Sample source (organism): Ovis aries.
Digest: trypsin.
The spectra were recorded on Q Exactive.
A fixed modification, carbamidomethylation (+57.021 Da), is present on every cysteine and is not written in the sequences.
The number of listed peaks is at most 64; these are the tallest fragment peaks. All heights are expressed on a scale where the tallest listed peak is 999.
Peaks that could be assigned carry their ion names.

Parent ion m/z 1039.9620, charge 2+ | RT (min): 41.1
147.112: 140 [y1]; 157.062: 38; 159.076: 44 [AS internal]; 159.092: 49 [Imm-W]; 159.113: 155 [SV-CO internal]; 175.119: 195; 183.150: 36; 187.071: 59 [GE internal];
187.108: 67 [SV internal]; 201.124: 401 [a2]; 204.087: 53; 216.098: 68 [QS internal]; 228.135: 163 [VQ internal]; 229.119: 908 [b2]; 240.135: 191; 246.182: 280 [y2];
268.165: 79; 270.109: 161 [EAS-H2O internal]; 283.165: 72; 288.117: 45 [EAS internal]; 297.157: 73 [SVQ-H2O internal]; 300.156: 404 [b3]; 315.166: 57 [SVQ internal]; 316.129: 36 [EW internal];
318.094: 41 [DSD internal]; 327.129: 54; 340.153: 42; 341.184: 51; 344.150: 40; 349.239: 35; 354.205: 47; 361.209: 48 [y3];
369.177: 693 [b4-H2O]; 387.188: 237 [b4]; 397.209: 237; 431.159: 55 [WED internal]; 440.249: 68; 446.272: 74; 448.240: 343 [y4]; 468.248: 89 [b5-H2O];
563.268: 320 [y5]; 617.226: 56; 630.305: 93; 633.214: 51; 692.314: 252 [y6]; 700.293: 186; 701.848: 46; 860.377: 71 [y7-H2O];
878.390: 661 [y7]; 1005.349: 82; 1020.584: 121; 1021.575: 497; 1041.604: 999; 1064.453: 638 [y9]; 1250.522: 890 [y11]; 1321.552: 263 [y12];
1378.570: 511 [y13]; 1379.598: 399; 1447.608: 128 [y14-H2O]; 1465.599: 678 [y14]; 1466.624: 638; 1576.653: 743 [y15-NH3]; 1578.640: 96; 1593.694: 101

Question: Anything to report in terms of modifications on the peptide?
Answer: No modification to report.

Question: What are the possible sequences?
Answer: VEASVQSGAGEGEWEDSDVK - 99%

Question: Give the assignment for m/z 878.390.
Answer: m/z 878.390 is assigned as y7, that is, the last 7 residues (WEDSDVK), charge 1+.

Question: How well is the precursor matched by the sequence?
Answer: We calculate m/z 1039.9611, so the error is +0.9 ppm.

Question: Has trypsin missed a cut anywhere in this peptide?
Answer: No, none.

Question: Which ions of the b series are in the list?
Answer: b2, b3 and b4.